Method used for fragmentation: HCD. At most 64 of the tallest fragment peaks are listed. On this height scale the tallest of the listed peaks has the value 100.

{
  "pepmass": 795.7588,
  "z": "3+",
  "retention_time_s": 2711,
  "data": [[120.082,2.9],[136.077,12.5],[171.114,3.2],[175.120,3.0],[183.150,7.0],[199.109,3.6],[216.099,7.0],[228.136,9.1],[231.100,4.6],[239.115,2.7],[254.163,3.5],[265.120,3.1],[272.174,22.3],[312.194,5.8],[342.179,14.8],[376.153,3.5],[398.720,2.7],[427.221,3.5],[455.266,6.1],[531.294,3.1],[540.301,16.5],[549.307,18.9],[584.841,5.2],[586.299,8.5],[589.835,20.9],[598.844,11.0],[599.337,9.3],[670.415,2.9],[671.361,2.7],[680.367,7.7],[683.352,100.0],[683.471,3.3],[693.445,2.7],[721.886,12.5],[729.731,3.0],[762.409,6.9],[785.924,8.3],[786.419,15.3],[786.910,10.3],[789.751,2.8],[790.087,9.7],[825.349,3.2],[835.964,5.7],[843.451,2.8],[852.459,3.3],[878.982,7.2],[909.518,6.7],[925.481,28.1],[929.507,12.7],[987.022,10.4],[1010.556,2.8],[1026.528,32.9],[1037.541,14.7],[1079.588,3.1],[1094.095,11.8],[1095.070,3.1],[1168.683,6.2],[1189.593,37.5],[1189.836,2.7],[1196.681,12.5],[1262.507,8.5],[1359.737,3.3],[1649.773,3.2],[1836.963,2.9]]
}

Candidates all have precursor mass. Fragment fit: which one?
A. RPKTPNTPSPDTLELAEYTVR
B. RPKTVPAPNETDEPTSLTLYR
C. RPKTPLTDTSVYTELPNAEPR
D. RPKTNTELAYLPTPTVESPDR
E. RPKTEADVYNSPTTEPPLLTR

C.

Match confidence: firm
Fragment assignments: 175.120 [y1]; 272.174 [y2]; 586.299 [y5]; 683.352 [y6]; 342.179 [y6++]; 398.720 [y7++]; 925.481 [y8]; 1026.528 [y9]; 1189.593 [y10]; 254.163 [b2]; 693.445 [b6]; 909.518 [b8]; 455.266 [b8++]; 1010.556 [b9]; 549.307 [b10++]; 1196.681 [b11]; 598.844 [b11++]; 1359.737 [b12]; 680.367 [b12++]; 1079.588 [b10-H2O]; 540.301 [b10-H2O++]; 589.835 [b11-H2O++]; 671.361 [b12-H2O++]; 721.886 [b13-H2O++]; 786.419 [b14-H2O++]; 786.910 [b14-NH3++]; 843.451 [b15-NH3++]; 1168.683 [a11]; 789.751 [prec-H2O+++]; 790.087 [prec-NH3+++]; 171.114 [internal TP-CO]; 199.109 [internal TP]; 231.100 [internal TE]; 265.120 [internal YT]; 312.194 [internal TPL]; 427.221 [internal PLTD]; 136.077 [imm Y]